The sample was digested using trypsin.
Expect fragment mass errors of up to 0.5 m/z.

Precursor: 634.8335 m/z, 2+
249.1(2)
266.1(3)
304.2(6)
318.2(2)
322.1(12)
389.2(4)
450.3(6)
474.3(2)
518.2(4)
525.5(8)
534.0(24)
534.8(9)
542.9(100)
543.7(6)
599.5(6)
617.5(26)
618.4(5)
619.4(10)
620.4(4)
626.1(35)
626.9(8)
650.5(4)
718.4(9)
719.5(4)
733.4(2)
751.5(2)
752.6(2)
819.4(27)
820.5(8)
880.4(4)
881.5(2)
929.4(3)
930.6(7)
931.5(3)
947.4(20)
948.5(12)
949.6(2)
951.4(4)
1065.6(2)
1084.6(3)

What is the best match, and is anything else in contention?
ALHQTVTEANGK - very high

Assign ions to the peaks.
304.2 b3-H2O, 318.2 y3, 322.1 b3, 389.2 y4, 450.3 b4, 474.3 y9++, 518.2 y5, 534.0 y10-H2O++, 542.9 y10++, 599.5 y11++, 619.4 y6, 620.4 y6 isotope, 626.1 p-H2O++, 650.5 b6, 718.4 y7, 719.5 y7 isotope, 733.4 b7-H2O, 751.5 b7, 819.4 y8, 820.5 y8 isotope, 880.4 b8, 881.5 b8 isotope, 929.4 y9-H2O, 947.4 y9, 948.5 y9 isotope, 951.4 b9, 1065.6 b10, 1084.6 y10

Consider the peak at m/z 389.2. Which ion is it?
mz=389.2; ion=y4; description=the last 4 residues (ANGK), charge 1+